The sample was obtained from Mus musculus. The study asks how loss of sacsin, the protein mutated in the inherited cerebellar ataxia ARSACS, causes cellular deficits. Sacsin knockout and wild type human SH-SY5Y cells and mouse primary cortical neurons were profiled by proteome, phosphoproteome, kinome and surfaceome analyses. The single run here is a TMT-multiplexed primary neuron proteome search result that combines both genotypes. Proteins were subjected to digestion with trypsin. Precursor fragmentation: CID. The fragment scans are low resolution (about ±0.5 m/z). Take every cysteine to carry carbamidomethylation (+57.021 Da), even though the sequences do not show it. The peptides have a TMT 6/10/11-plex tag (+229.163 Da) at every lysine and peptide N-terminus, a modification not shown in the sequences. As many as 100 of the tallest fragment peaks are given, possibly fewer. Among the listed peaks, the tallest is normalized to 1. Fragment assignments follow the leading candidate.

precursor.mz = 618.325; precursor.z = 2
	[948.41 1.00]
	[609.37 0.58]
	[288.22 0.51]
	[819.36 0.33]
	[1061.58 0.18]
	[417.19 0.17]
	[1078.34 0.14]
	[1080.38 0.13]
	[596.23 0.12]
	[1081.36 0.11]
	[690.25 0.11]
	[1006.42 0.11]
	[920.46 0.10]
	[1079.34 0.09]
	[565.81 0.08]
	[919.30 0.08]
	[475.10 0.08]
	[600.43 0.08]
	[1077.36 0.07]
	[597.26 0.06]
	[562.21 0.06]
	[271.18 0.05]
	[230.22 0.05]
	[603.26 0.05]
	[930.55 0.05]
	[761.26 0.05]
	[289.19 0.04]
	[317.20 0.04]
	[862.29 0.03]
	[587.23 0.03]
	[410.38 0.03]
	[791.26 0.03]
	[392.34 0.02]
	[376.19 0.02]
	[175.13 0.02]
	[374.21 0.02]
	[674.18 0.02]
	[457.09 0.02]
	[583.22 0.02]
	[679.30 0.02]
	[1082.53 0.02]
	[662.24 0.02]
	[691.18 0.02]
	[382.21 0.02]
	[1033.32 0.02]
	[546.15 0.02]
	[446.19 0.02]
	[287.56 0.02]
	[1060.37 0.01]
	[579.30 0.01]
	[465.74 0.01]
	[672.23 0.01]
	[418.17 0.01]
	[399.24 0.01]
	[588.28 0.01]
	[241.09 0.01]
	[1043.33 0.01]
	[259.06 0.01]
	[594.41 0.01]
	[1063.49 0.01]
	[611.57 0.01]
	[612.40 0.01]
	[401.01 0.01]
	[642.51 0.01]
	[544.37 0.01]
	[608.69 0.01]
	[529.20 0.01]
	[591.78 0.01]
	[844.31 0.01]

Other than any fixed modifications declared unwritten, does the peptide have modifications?
No modification to report.

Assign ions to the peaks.
y1	175.13
y2	288.22
y3	417.19
y6	761.26
y7	862.29
y8	919.30
b1	317.20
b2	374.21
b3	475.10
b4	562.21
b5	690.25
b6	819.36
b7	948.41
b8	1061.58
y2-NH3	271.18
b7-H2O	930.55
a6	791.26
a7	920.46
precursor-H2O++	609.37
y3 isotope	418.17
b5 isotope	691.18

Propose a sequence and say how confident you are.
#1 SGTSQEELR - firm, 99%

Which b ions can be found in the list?
b1, b2, b3, b4, b5, b6, b7 and b8.

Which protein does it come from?
Kinesin-like protein KIF1A (Kif1a, P33173), residues 934 to 942.